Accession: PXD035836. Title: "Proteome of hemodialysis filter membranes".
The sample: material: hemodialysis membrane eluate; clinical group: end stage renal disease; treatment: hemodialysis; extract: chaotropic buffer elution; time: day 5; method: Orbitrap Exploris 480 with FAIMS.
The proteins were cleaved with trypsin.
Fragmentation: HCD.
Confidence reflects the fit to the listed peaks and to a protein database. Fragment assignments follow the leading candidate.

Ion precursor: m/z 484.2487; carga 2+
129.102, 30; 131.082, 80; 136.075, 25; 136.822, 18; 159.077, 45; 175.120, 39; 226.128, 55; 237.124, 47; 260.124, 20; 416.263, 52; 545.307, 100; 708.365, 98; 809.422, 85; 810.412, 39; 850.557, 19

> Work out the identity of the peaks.
y1 +R: 175.120
y3 +LQ: 416.263
y4 +E: 545.307
y5 +Y: 708.365
y6 +T: 809.422
b2 +SA: 159.077
b3 +T: 260.124
a2: 131.082
imm. Y: 136.075

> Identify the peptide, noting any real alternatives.
SATYELQR
Match probability: 99%

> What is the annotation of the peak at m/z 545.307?
m/z 545.307 represents y4, namely the last 4 residues (ELQR), charge 1+.

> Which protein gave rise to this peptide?
Apolipoprotein B-100 (APOB, P04114), residues 1017 to 1024.

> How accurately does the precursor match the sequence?
m/z (calc) = 484.2458; error = +6.0 ppm.

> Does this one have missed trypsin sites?
Zero.